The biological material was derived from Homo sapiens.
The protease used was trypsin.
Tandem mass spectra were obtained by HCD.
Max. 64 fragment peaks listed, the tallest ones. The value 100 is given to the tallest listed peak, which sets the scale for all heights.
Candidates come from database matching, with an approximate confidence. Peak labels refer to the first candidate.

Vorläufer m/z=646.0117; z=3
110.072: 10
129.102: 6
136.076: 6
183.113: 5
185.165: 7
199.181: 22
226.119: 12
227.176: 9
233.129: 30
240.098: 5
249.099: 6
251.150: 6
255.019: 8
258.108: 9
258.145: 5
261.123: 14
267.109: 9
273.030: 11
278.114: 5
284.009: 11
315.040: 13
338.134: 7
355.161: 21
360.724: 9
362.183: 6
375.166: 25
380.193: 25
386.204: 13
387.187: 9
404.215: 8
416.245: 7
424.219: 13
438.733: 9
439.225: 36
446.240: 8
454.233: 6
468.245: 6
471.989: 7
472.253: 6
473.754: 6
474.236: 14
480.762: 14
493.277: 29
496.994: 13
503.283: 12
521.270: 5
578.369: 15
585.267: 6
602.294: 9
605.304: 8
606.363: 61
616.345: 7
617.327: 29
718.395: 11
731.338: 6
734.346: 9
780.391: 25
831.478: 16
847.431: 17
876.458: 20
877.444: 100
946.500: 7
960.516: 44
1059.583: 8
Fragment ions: 404.215 (y3), 503.283 (y4), 617.327 (y5), 780.391 (y6), 877.444 (y7), 439.225 (y7++), 227.176 (b2), 493.277 (b4), 606.363 (b5), 831.478 (b7), 416.245 (b7++), 960.516 (b8), 480.762 (b8++), 1059.583 (b9), 129.102 (y1-H2O), 258.145 (y2-H2O), 386.204 (y3-H2O), 387.187 (y3-NH3), 472.253 (b8-NH3++), 199.181 (a2), 578.369 (a5), 226.119 (PQ internal), 233.129 (PY-CO internal), 240.098 (QE-H2O internal), 249.099 (EH-H2O internal), 251.150 (HL internal), 258.108 (QE internal), 261.123 (PY internal), 267.109 (EH internal), 278.114 (YN internal), 355.161 (PQE internal), 362.183 (LEH-H2O internal), 375.166 (PYN internal), 380.193 (LEH internal), 454.233 (PQEV internal), 468.245 (LPQE internal), 474.236 (VPYN internal), 602.294 (PYNVQ internal), 731.338 (PYNVQQ[Deamidated] internal), 110.072 (immonium H), 136.076 (immonium Y)
Assignment: LLEHLPQEVPYNVQQ[Deamidated]K [80%] / LLEHLPQEVPYNVQ[Deamidated]QK [20%]
Taxon: Homo sapiens | Precursor neutral mass: 1935.013 Da